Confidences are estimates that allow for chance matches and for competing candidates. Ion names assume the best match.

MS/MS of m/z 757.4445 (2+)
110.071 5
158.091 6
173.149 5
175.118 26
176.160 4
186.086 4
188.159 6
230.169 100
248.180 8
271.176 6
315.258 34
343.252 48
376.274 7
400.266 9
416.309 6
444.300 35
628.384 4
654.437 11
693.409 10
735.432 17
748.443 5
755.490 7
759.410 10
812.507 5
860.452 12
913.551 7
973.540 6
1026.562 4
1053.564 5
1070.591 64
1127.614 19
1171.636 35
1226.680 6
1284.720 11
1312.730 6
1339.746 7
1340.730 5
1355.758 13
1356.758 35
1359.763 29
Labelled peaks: y1 +R 175.12, y7 759.41, y8 +T 860.45, y9 +L 973.54, y10 +P 1070.59, y11 +T 1171.64, b1 +(tmt)-I 343.25, b2 +T 444.30, b4 +PL 654.44, b5 +T 755.49, b6 +G 812.51, b7 +T 913.55, b10 +QGQ 1226.68, y1-NH3 158.09, y2-NH3 271.18, y10-NH3 1053.56, a1 315.26, a2 416.31, p-H2O^2+ 748.44, int. QG 186.09, intact tag 230.17
Peptide: (tmt)-ITPLTGTQGQIR
Confidence: very strong, 99%
Other possibilities: n/a
Modifications: a TMT 6/10/11-plex tag on the N-terminus | Elemental formula: C63[13C]4H117N18[15N]O20 | Error: -5.4 ppm | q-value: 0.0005 | Precursor neutral mass: 1512.874 Da | Peptide ends: one end was not made by the enzyme

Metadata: Species of origin: Arabidopsis thaliana. Conditions of this sample: material: whole seedlings. Digest: trypsin. The spectra come from Q Exactive, and fragmentation was by HCD.